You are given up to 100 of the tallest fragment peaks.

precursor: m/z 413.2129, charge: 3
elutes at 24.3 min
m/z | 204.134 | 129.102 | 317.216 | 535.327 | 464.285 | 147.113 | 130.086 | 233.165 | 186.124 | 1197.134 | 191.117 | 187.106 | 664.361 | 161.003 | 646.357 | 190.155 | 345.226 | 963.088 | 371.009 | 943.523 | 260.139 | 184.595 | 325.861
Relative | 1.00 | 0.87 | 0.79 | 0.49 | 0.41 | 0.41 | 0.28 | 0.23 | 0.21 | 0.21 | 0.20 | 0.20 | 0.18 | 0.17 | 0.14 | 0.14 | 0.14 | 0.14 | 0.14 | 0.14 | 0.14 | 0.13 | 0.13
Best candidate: MKENAEAFLGK (very strong, 99%)
Elemental formula: C54H88N14O17S; Monoisotopic mass: 1236.6173 Da; Mass error: -0.3 ppm; Cleavages seen: 7 of 10; Residues whose order the peaks leave open: M1-K2, E3-A5
Labelled peaks:
147.11 y1
204.13 y2
317.22 y3
464.29 y4
535.33 y5
664.36 y6
260.14 b2
129.10 y1-H2O
130.09 y1-NH3
186.12 y2-H2O
187.11 y2-NH3
646.36 y6-H2O

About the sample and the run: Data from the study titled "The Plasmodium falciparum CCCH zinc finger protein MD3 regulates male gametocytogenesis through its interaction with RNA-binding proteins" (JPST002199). Sample details: organism: Plasmodium falciparum. Proteins were subjected to digestion with trypsin. The experiment used HCD for fragmentation.